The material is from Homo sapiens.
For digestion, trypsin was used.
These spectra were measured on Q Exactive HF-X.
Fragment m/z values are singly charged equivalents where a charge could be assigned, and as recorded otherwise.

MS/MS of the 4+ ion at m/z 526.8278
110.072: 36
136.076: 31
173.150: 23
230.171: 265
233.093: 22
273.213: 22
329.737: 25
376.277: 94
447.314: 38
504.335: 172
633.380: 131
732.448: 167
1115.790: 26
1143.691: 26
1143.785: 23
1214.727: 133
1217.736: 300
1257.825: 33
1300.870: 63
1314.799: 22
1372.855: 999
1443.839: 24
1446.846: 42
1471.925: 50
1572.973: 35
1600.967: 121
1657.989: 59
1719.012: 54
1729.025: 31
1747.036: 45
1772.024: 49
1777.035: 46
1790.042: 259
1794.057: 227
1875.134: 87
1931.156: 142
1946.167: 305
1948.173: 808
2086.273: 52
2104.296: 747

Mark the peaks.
{"y1 +K[+229.1629]": 376.277, "y2 +A": 447.314, "y3 +G": 504.335, "y4 +E": 633.380, "y5 +V": 732.448, "y9": 1446.846, "b2^2 +[+229.1629]-AK[+229.1629]": 329.737, "b4 +QK[+229.1629]": 1143.785, "b5 +N": 1257.825, "b6 +D": 1372.855, "b7 +V": 1471.925, "b8 +E": 1600.967, "b9 +G": 1657.989, "b10 +A": 1729.025, "a1": 273.213, "a4": 1115.790, "a8": 1572.973, "precursor": 2104.296, "intact tag": 230.171}

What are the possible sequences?
[+229.1629]-AK[+229.1629]QK[+229.1629]NDVEGAK[+229.1629]
Assignment confidence: high, 99%

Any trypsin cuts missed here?
2 (after K2 and K4).